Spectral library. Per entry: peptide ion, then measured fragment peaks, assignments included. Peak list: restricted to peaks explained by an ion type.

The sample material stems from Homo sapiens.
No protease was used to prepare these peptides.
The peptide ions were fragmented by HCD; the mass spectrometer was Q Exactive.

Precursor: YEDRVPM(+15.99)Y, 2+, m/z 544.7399
> 136.075 100 "imm Y"
> 182.081 10 "y1"
> 265.118 40 "a2"
> 293.113 12 "b2"
> 380.685 17 "b6(2+)"
> 426.169 14 "y3"
> 454.203 10 "b7(2+)"
> 512.738 13 "prec-CH4SO(2+)"
> 564.240 19 "b4"
> 635.313 12 "a5"
> 663.309 22 "b5"
> 732.366 14 "y6-CH4SO"
> 796.366 31 "y6"
> 861.404 11 "y7-CH4SO"
> 907.396 13 "b7"
> 925.405 17 "y7"
Chance of being right: 99%

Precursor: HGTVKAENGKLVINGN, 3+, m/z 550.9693
> 172.072 40 "y2-H2O"
> 173.056 91 "y2-NH3"
> 190.082 71 "y2"
> 195.088 67 "b2"
> 286.115 19 "y3-H2O"
> 287.099 36 "y3-NH3"
> 288.667 16 "b6-H2O(2+)"
> 296.136 18 "b3"
> 304.125 31 "y3"
> 362.194 16 "b7(2+)"
> 395.204 34 "b4"
> 511.773 31 "b10(2+)"
> 512.272 33 "b10(2+)+i"
> 523.301 17 "b5"
> 544.964 22 "prec-H2O(3+)"
> 545.296 62 "prec-NH3(3+)"
> 559.310 36 "b11-H2O(2+)"
> 568.315 90 "b11(2+)"
> 608.844 22 "b12-H2O(2+)"
> 609.344 31 "b12-H2O(2+)+i"
> 617.849 100 "b12(2+)"
> 674.393 48 "b13(2+)"
Chance of being right: 99%

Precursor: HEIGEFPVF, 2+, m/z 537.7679
> 120.081 50 "imm F"
> 166.086 29 "y1"
> 169.133 16 "int(PV-CO)"
> 197.128 13 "int(PV)"
> 239.114 2 "a2"
> 245.129 1 "int(FP)"
> 265.155 2 "y2"
> 267.109 10 "b2"
> 283.632 1 "b5(2+)"
> 357.166 2 "b6(2+)"
> 362.181 3 "b3-H2O"
> 362.207 7 "y3"
> 380.192 4 "b3"
> 405.692 2 "b7(2+)"
> 437.214 2 "b4"
> 548.245 2 "b5-H2O"
> 566.256 27 "b5"
> 685.329 13 "a6"
> 695.314 5 "b6-H2O"
> 713.325 100 "b6"
> 810.375 2 "b7"
> 881.451 4 "a8"
> 909.446 8 "b8"
Chance of being right: 99%

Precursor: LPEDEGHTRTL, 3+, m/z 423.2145
> 132.102 2 "y1"
> 183.149 6 "a2"
> 199.107 20 "int(PE-CO)"
> 211.144 3 "b2"
> 217.082 2 "int(ED-CO)"
> 227.066 3 "int(ED-H2O)"
> 227.102 18 "int(PE)"
> 233.150 3 "y2"
> 245.077 4 "int(ED)"
> 305.176 2 "y5-H2O(2+)"
> 314.181 6 "y5(2+)"
> 333.687 2 "y6-H2O(2+)"
> 342.129 14 "int(PED)"
> 342.693 12 "y6(2+)"
> 385.519 100 "y10(3+)"
> 389.251 6 "y3"
> 398.208 7 "y7-H2O(2+)"
> 407.213 9 "y7(2+)"
> 455.721 5 "y8-H2O(2+)"
> 464.728 18 "y8(2+)"
> 471.173 5 "int(PEDE)"
> 490.298 25 "y4"
> 520.243 25 "y9-H2O(2+)"
> 528.192 3 "int(PEDEG)"
> 529.248 38 "y9(2+)"
> 559.764 6 "b10-H2O(2+)"
> 568.769 14 "b10(2+)"
> 577.774 94 "y10(2+)"
> 627.357 9 "y5"
> 665.251 4 "int(PEDEGH)"
> 684.378 22 "y6"
> 795.409 3 "y7-H2O"
> 813.421 13 "y7"
> 910.437 2 "y8-H2O"
> 928.446 28 "y8"
> 1039.479 2 "y9-H2O"
> 1057.489 18 "y9"
Chance of being right: 99%

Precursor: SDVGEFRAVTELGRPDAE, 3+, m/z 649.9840
> 175.071 11 "a2"
> 203.066 23 "b2"
> 644.298 19 "y6"
> 730.878 18 "y13(2+)"
> 757.376 15 "y7"
> 759.391 9 "b14(2+)"
> 795.399 12 "y14(2+)"
> 823.909 100 "y15(2+)"
> 862.406 6 "b8"
> 873.442 31 "y16(2+)"
> 886.422 9 "y8"
> 930.953 6 "y17(2+)"
> 987.471 18 "y9"
Chance of being right: 99%